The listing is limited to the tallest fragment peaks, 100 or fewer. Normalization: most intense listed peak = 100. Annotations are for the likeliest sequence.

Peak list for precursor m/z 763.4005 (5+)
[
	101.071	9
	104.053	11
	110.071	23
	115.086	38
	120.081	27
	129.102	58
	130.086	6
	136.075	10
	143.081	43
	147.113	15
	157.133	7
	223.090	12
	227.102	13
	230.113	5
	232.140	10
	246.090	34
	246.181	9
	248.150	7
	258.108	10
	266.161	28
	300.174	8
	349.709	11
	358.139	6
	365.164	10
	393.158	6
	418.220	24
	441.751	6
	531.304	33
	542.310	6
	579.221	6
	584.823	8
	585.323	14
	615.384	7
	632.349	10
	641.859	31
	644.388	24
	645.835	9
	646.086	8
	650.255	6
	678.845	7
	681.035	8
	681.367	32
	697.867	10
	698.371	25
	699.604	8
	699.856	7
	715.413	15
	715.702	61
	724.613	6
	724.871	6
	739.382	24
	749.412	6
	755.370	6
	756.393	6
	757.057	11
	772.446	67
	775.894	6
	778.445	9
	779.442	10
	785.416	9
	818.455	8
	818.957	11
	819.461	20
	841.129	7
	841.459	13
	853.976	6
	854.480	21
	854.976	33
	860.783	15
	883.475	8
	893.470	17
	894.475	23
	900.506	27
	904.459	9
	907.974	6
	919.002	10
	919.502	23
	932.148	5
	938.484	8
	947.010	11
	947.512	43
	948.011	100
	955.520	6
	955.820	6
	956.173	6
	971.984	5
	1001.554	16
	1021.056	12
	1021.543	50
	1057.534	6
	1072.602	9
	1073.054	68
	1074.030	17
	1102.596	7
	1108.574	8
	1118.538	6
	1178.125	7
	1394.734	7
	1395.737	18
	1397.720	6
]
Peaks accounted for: {"232.140": "y2", "418.220": "y3", "531.304": "y4", "644.388": "y5", "772.446": "y7", "900.506": "y8", "1001.554": "y9", "1102.596": "y10", "266.161": "b2", "300.174": "b5(2+)", "349.709": "b6(2+)", "542.310": "b10(2+)", "907.974": "b17(2+)", "785.416": "b21(3+)", "860.783": "b23(3+)", "904.459": "b24(3+)", "883.475": "y8-NH3", "248.150": "b2-H2O", "938.484": "b9-NH3", "258.108": "int AAD", "101.071": "imm Q", "104.053": "imm M", "110.071": "imm H", "120.081": "imm F", "136.075": "imm Y"}
Best candidate: HKPVHVAADKPGFLSTEKTFYPEMTTQGAILWGR [0.98]
Formula: C175H266N46O48S
Precursor mass error: +4.0 ppm
Share of listed intensity explained: 25%
Bond coverage: 15 of 33
Protein: PEGA domain-containing protein (Amuc_1752, B2UML4)
Location: 59-92
Species: Akkermansia muciniphila
Probable co-eluting peptide: AACFGEALKPEFKDYAAQVVK [z=3] - b2 143.081, y1 147.113, b3 246.090, y2 246.181, b4 393.158, b6 579.221, y6 615.384, y7 778.445, y8 893.470, y12 1394.734

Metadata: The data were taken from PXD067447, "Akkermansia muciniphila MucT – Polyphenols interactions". The biological source of the sample is Akkermansia muciniphila ATCC BAA-835. Sample conditions: strain: MucT (ATCC BAA-835); material: cells; medium: basal medium; treatment: vehicle control; time: 21 h. The proteins underwent trypsin digestion. The fragmentation method was HCD, and the measurements were made on Orbitrap Exploris 480.